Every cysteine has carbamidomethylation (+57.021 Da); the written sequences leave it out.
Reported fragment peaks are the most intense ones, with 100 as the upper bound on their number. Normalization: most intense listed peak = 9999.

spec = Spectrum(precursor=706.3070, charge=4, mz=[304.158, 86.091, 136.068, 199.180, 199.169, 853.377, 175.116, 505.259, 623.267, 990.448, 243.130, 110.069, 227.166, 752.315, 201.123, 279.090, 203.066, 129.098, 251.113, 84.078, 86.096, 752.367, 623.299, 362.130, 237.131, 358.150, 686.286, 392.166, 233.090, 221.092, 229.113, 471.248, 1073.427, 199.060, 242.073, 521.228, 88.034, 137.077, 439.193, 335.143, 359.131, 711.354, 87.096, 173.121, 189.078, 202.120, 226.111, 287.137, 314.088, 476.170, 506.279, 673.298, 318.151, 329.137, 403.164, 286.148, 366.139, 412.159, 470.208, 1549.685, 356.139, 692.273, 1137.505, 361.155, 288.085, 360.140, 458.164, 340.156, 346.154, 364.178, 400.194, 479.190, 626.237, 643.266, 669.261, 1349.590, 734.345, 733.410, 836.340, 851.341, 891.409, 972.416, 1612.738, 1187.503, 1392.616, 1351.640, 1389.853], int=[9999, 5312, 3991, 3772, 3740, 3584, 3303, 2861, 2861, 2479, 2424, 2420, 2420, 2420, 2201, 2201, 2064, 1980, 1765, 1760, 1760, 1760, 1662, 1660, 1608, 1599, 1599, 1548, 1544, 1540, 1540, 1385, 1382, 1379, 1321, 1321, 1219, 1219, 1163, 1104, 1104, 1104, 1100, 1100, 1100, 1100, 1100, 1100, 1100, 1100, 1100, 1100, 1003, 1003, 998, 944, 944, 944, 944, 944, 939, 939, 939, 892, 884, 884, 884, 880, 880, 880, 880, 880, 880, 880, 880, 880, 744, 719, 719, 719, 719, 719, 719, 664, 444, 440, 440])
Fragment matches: {"86.096": "Imm-L/I", "110.069": "Imm-H", "175.116": "y1+", "199.180": "a2+", "286.148": "y2-H2O+", "287.137": "y2-NH3+", "304.158": "y2+", "505.259": "b4+", "623.267": "y5+", "626.237": "y10++", "752.315": "y6+", "836.340": "y7-NH3+", "972.416": "y8-H2O+"}
Top hit: IIYDIESDSGVDTYNM(ox)HTEGFDER
Estimated confidence: fairly high
Could also be: none close
Modifications: oxidation on M16
Chemical formula: C120H176N30O47S
Calculated mass: 2821.2025 Da
Precursor mass error: -1.3 ppm
Matched intensity: 25%
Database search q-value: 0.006
From protein: Chemotaxis protein CheV (cheV, P37599)
Location: 148-171
Taxon: Bacillus subtilis
Stretches of unproven order: I1-D4, I5-Y14, N15-T18, G20-D22

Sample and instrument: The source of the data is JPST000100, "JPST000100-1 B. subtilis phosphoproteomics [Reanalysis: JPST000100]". Sample source (organism): Bacillus subtilis. Recorded for this sample: extract: phosphopeptide enrichment. enzyme=trypsin. Spectra from TripleTOF 5600.